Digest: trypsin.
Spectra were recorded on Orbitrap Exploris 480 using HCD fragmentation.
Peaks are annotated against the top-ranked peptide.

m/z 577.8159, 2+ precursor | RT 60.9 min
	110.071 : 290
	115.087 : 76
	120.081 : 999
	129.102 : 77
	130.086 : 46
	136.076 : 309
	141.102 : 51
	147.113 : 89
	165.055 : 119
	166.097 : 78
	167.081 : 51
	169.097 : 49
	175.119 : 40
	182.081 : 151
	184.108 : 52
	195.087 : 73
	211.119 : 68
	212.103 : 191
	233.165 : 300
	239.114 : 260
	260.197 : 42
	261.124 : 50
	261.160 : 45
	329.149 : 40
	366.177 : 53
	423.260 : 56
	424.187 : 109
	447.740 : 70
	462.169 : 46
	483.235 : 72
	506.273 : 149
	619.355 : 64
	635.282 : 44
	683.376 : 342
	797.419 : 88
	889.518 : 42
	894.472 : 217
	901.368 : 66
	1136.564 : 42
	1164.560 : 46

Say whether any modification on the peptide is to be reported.
The answer is no.

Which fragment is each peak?
120.08 = F immonium, 683.38 = y5, 136.08 = Y immonium, 233.17 = a2, 894.47 = y7, 212.10 = int PN, 424.19 = int PYY, 147.11 = y1, 797.42 = y6, 129.10 = y1-18, 447.74 = y7(2+), 423.26 = y3, 184.11 = int PN-28, 261.12 = int PY, 130.09 = y1-17, 261.16 = b2, 635.28 = int PNPYY, 260.20 = y2

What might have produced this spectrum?
FLPNPYYLK (confident)